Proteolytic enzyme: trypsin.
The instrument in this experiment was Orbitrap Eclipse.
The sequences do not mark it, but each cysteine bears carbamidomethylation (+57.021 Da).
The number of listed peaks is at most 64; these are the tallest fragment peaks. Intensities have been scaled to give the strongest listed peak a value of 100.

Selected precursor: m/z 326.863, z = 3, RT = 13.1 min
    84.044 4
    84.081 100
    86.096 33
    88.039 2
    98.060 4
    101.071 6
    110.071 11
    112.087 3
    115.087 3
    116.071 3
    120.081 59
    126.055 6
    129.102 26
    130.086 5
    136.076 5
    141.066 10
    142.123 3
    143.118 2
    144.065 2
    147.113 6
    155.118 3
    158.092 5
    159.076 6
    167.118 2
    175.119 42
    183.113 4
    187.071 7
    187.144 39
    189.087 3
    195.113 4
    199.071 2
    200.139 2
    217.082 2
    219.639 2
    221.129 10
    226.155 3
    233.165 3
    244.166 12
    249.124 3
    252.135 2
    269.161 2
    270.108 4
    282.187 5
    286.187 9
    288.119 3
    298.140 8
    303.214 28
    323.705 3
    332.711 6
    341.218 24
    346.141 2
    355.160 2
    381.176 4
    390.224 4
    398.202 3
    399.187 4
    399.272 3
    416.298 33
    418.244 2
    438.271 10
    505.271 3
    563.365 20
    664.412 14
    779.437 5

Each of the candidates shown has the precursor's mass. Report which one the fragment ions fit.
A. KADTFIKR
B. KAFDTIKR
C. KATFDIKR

A, sequence KADTFIKR.

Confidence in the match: 0.99
Annotated peaks: imm(K-NH3) = 84.081 | imm(L/I) = 86.096 | imm(D) = 88.039 | imm(R-NH3) = 112.087 | imm(F) = 120.081 | y1-NH3 = 158.092 | internal AD-CO = 159.076 | y1 = 175.119 | b2-NH3 = 183.113 | internal AD = 187.071 | internal DT-CO = 189.087 | internal DT-H2O = 199.071 | b2 = 200.139 | internal DT = 217.082 | internal TF-CO = 221.129 | internal TF = 249.124 | internal ADT-H2O = 270.108 | y4++ = 282.187 | y2-NH3 = 286.187 | internal ADT = 288.119 | b3-NH3 = 298.140 | y2 = 303.214 | y5-H2O++ = 323.705 | y5++ = 332.711 | y6++ = 390.224 | b4-H2O = 398.202 | b4-NH3 = 399.187 | y3-NH3 = 399.272 | y3 = 416.298 | y4 = 563.365 | y5 = 664.412 | y6 = 779.437